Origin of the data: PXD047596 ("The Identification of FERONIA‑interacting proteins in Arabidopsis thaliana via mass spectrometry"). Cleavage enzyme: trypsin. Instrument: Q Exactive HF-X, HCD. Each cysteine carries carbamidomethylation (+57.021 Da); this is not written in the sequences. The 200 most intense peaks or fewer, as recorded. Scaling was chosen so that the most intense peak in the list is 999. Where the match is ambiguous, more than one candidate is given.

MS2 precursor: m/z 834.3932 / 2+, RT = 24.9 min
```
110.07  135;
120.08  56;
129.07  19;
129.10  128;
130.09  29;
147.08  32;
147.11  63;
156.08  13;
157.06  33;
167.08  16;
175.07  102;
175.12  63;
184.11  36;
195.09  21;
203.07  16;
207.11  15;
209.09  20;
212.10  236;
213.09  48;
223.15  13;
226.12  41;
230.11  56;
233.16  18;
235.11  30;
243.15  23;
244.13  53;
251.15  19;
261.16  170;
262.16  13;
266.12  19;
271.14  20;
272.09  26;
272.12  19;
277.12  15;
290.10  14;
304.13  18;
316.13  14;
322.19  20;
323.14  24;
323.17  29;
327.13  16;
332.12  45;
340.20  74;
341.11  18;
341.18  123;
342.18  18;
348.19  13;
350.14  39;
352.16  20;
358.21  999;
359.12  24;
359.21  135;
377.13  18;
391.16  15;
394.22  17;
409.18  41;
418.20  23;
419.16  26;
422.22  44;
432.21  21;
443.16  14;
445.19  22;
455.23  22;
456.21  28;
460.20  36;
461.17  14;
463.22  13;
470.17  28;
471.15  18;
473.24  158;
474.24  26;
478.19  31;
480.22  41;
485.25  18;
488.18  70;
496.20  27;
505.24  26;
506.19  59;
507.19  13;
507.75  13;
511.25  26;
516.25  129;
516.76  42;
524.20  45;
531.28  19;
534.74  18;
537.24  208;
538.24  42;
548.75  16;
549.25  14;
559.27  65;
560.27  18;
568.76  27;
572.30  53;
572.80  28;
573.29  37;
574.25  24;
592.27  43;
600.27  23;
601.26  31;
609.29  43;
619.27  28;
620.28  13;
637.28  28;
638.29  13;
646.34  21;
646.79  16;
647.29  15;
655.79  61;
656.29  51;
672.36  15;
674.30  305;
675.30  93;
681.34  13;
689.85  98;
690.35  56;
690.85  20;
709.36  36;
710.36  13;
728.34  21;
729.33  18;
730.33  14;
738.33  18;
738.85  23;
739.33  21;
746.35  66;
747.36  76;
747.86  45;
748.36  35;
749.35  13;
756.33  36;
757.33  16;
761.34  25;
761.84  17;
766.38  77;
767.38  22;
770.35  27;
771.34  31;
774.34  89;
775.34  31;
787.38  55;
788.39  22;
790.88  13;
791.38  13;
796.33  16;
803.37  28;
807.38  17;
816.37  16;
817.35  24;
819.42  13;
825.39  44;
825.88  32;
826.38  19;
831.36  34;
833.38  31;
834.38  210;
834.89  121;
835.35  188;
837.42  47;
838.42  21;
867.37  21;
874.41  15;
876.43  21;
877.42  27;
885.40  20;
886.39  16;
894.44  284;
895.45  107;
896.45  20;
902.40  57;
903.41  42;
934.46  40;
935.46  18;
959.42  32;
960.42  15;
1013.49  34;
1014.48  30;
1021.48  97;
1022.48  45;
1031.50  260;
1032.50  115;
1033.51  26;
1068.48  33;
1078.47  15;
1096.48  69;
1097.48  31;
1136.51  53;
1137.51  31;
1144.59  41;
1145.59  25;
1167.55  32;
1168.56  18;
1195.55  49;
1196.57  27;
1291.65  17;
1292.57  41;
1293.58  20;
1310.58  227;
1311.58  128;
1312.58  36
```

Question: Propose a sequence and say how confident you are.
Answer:
1. SSN(+0.98)SFIHGAGHVDPNK	almost certain

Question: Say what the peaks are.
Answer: y1 at 147.11, y2 at 261.16, y3 at 358.21, y4 at 473.24, y5 at 572.30, y6 at 709.36, y7 at 766.38, y8 at 837.42, y9 at 894.44, y10 at 1031.50, y10(2+) at 516.25, y11 at 1144.59, y12 at 1291.65, y12(2+) at 646.34, y13(2+) at 689.85, y14(2+) at 747.36, y15(2+) at 790.88, b2 at 175.07, b3 at 290.10, b4 at 377.13, b5 at 524.20, b6 at 637.28, b7 at 774.34, b8 at 831.36, b9 at 902.40, b10 at 959.42, b11 at 1096.48, b11(2+) at 548.75, b12 at 1195.55, b13 at 1310.58, b13(2+) at 655.79, b15(2+) at 761.34, y1-H2O at 129.10, y1-NH3 at 130.09, y2-H2O at 243.15, y2-NH3 at 244.13, y3-H2O at 340.20, y3-NH3 at 341.18, y4-H2O at 455.23, y4-NH3 at 456.21, y9-H2O at 876.43, y9-NH3 at 877.42, y10-H2O at 1013.49, y10-NH3(2+) at 507.75, y14-NH3(2+) at 738.85, b2-H2O at 157.06, b3-H2O at 272.09, b4-H2O at 359.12, b5-H2O at 506.19, b6-H2O at 619.27, b7-H2O at 756.33, b11-H2O at 1078.47, b13-H2O at 1292.57, a2 at 147.08, a5 at 496.20, a6 at 609.29, a7 at 746.35, a8 at 803.37, a9 at 874.41, a11 at 1068.48, a12 at 1167.55, precursor-H2O(2+) at 825.39, internal GA at 129.07, internal PN-CO at 184.11, internal HG at 195.09, internal SN(+0.98) at 203.07, internal SF-CO at 207.11, internal PN at 212.10, internal DP at 213.09, internal IH-CO at 223.15, internal SF at 235.11, internal IH at 251.15, internal HGA at 266.12, internal DPN at 327.13, internal N(+0.98)SF-H2O at 332.12, internal SFI at 348.19, internal N(+0.98)SF at 350.14, internal HVD at 352.16, internal GHVD at 409.18, internal N(+0.98)SFI at 463.22, internal SFIH at 485.25, Imm-H at 110.07, Imm-F at 120.08, y2+i at 262.16, y3-NH3+i at 342.18, y3+i at 359.21, y4+i at 474.24, b5-H2O+i at 507.19, y10(2+)+i at 516.76, b11(2+)+i at 549.25, b6-H2O+i at 620.28, b13(2+)+i at 656.29, y13(2+)+i at 690.35, y13(2+)+2i at 690.85, y14(2+)+i at 747.86, b7-H2O+i at 757.33, b15(2+)+i at 761.84, y7+i at 767.38, b7+i at 775.34, y15(2+)+i at 791.38, precursor-H2O(2+)+i at 825.88, precursor-H2O(2+)+2i at 826.38, y8+i at 838.42, y9+i at 895.45, y9+2i at 896.45, b9+i at 903.41, b10+i at 960.42, y10+i at 1032.50, y10+2i at 1033.51, b11+i at 1097.48, y11+i at 1145.59, a12+i at 1168.56, b13-H2O+i at 1293.58, b13+i at 1311.58, b13+2i at 1312.58

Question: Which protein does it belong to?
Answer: Subtilisin-like protease SBT1.4 (SBT1.4, Q9LVJ1), residues 597 to 612; number of other genes with the same peptide: 2.

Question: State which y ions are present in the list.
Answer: y1, y2, y3, y4, y5, y6, y7, y8, y9, y10, y11, y12, y13, y14 and y15.

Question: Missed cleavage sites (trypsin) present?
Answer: Zero.